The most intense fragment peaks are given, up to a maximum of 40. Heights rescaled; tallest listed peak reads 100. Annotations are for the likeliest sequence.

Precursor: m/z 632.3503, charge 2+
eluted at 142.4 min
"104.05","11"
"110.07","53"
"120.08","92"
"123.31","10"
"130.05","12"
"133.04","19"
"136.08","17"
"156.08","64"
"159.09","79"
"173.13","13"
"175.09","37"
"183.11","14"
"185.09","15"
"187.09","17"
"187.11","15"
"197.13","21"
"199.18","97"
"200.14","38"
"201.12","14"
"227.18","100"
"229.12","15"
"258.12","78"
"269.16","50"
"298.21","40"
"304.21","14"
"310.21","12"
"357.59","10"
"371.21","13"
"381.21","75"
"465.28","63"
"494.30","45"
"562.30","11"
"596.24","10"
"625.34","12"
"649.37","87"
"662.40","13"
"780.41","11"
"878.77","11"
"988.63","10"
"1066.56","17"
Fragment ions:
ion	m/z
b2	227.18
a2	199.18
y6	649.37
W immonium	159.09
internal AW	258.12
internal PSPV	381.21
y1	156.08
y4	465.28
H immonium	110.07
y2	269.16
internal PSPVI	494.30
b3	298.21
internal PV	197.13
internal PS	185.09
internal LAW	371.21
internal PVI	310.21
y7	780.41
M immonium	104.05
Peptide: ILAWMPSPVIH, probability 99%
Mods: none
Error: +1.2 ppm
Cleavages seen: 7 of 10
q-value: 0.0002
Taxon: Homo sapiens
Observed mass: 1262.686 Da

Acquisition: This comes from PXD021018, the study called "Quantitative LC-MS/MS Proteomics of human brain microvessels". Derived from Homo sapiens. Sample conditions: material: brain microvessels; extract: tryptic peptides (FASP). The digestion used trypsin. Data were collected with HCD fragmentation on Q Exactive HF.